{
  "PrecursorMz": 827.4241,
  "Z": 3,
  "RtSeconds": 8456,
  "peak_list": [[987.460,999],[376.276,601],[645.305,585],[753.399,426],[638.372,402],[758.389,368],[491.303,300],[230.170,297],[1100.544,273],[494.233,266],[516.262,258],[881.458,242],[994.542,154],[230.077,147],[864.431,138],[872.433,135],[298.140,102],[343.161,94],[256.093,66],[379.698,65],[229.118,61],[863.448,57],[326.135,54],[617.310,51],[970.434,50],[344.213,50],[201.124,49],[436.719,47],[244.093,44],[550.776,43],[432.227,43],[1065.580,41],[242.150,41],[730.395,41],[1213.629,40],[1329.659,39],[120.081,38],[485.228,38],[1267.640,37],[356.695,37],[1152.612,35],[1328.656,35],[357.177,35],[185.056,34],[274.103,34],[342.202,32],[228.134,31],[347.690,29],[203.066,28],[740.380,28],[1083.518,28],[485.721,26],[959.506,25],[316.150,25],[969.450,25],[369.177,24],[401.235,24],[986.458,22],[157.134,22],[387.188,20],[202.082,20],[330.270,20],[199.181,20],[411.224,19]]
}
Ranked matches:
  [TMT6plex]-NGDELNDLLDSALQDFDK[TMT6plex] (prob. 99%)
PTMs: a TMT 6/10/11-plex tag on the N-terminus and a TMT 6/10/11-plex tag on K18 | Backbone bonds with an ion: 17 of 17
Identified fragments:
| m/z | ion |
|---|---|
| 120.081 | F immonium |
| 185.056 | internal-DS-18 |
| 201.124 | internal-DL-28 |
| 202.082 | internal-ND-28 |
| 203.066 | internal-DS |
| 228.134 | internal-LN |
| 229.118 | internal-DL |
| 230.077 | internal-ND |
| 230.170 | tag ion |
| 242.150 | internal-LQ |
| 244.093 | internal-QD |
| 256.093 | internal-DSA-18 |
| 274.103 | internal-DSA |
| 298.140 | internal-LDS-18 |
| 316.150 | internal-LDS |
| 342.202 | internal-DLL |
| 343.161 | internal-LND |
| 344.213 | b1 |
| 357.177 | internal-ELN |
| 376.276 | y1 |
| 387.188 | internal-LDSA |
| 401.235 | b2 |
| 432.227 | y5-18^2 |
| 491.303 | y2 |
| 516.262 | b3 |
| 617.310 | a4 |
| 638.372 | y3 |
| 645.305 | b4 |
| 730.395 | a5 |
| 740.380 | b5-18 |
| 753.399 | y4 |
| 758.389 | b5 |
| 863.448 | y5-18 |
| 864.431 | y5-17 |
| 872.433 | b6 |
| 881.458 | y5 |
| 969.450 | b7-18 |
| 970.434 | b7-17 |
| 987.460 | b7 |
| 994.542 | y6 |
| 1065.580 | y7 |
| 1083.518 | b8-17 |
| 1100.544 | b8 |
| 1152.612 | y8 |
| 1213.629 | b9 |
| 1267.640 | y9 |
| 1328.656 | b10 |
| 1329.659 | b10 isotope |

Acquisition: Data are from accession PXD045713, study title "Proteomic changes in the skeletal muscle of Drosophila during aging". Sample: Drosophila melanogaster. Sample details: run type: fraction series; strain: w1118; material: thorax (skeletal muscle), male; mixed conditions: age 1 week and 8 weeks; fraction: 12. Proteolytic enzyme: trypsin. Instrument used: Orbitrap Fusion. Fragmentation used: HCD.